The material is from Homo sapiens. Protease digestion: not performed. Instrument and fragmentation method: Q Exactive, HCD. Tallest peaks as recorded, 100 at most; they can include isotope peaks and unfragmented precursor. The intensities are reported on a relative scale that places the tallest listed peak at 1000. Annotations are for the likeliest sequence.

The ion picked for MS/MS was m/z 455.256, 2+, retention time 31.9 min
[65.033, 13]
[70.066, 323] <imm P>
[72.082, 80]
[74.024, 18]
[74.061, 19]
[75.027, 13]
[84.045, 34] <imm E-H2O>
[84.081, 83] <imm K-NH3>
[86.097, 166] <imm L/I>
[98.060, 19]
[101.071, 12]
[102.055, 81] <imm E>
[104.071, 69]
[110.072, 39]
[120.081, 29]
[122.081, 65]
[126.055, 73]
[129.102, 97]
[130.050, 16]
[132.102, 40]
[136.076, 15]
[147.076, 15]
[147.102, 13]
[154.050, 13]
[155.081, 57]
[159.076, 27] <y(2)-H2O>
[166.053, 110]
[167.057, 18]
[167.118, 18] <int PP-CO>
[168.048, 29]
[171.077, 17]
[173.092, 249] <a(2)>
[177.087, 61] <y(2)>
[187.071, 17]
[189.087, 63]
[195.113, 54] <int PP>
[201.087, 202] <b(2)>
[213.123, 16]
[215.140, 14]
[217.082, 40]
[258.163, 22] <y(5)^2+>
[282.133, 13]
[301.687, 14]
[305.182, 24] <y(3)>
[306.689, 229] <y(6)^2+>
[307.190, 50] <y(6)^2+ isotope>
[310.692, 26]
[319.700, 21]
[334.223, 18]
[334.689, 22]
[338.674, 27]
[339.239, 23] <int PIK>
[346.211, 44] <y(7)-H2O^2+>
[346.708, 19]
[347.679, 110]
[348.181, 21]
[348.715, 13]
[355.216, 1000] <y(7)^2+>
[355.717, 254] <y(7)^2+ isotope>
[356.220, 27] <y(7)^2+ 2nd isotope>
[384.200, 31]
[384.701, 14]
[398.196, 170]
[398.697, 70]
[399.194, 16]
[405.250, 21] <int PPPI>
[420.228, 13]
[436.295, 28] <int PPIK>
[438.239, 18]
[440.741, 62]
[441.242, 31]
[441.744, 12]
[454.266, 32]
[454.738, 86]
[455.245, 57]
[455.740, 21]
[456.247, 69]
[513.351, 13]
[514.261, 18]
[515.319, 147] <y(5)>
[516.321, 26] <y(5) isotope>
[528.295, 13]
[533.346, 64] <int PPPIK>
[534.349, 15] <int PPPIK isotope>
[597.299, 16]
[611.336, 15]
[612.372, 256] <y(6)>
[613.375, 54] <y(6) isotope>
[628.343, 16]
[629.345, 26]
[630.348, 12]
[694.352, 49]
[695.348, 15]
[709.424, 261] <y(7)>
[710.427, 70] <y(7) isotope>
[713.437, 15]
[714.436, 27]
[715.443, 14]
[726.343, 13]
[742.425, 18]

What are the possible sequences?
AEPPPIKSA
Chance of being right: 0.99